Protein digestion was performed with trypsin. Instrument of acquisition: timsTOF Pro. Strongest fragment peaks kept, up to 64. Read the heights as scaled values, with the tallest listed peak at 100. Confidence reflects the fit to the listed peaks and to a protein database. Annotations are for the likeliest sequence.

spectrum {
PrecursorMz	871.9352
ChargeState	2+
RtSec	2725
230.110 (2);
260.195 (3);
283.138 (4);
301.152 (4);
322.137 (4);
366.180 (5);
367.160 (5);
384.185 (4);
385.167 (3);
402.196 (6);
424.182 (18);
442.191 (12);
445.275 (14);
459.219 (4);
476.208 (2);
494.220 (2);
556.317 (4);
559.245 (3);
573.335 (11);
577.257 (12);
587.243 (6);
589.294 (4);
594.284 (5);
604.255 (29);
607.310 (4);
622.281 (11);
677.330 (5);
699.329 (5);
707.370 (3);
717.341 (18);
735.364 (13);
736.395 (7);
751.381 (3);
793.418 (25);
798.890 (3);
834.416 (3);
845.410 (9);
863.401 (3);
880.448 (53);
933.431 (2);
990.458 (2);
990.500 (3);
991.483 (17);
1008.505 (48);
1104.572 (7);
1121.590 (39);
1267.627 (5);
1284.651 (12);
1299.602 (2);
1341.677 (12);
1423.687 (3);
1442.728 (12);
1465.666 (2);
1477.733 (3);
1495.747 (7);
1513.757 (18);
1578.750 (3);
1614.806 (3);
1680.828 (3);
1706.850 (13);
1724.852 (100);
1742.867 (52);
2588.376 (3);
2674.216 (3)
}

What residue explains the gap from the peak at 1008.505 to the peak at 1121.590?
The spacing comes out at 113.085. That corresponds to leucine or isoleucine (L/I), residue mass 113.084.

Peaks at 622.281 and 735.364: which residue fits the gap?
Difference 113.083, in line with leucine or isoleucine (L/I) (residue mass 113.084).

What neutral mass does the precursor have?
1741.856 Da, found by subtracting 1.00728 from the m/z and multiplying the difference by 2.

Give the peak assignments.
y2+ +LK = 260.20, y4+ +GQ = 445.28, y5+ +Q = 573.34, y6+ +Y = 736.40, y7+ +G = 793.42, y8+ +S = 880.45, y9+ +Q = 1008.51, y10+ +L = 1121.59, y11+ +Y = 1284.65, y12+ +G = 1341.68, y13+ +T = 1442.73, y14+ +A = 1513.76, y15+ +T = 1614.81, b2+ +QT = 230.11, b3+ +A = 301.15, b4+ +T = 402.20, b5+ +G = 459.22, b6+ +Y = 622.28, b7+ +L = 735.36, y9-H2O+ = 990.50, y9-NH3+ = 991.48, y10-NH3+ = 1104.57, y11-NH3+ = 1267.63, y14-H2O+ = 1495.75, b3-H2O+ = 283.14, b4-H2O+ = 384.19, b4-NH3+ = 385.17, b5-NH3+ = 442.19, b8-H2O+ = 845.41, b9-NH3+ = 933.43, b10-NH3+ = 990.46, b14-H2O+ = 1465.67, b15-H2O+ = 1578.75, a6+ = 594.28, a7+ = 707.37, prec+ = 1742.87, int. TGY = 322.14

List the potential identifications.
QTATGYLQSGYQGQLK [99%]

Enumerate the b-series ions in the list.
b2, b3, b4, b5, b6 and b7.

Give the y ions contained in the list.
y2, y4, y5, y6, y7, y8, y9, y10, y11, y12, y13, y14 and y15.

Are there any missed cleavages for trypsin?
Missed cleavages: none.

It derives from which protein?
Alpha-2-macroglobulin-like (A0A8C1LE88, Cyprinus carpio), residues 1019 to 1034; number of other genes with the same peptide: 7.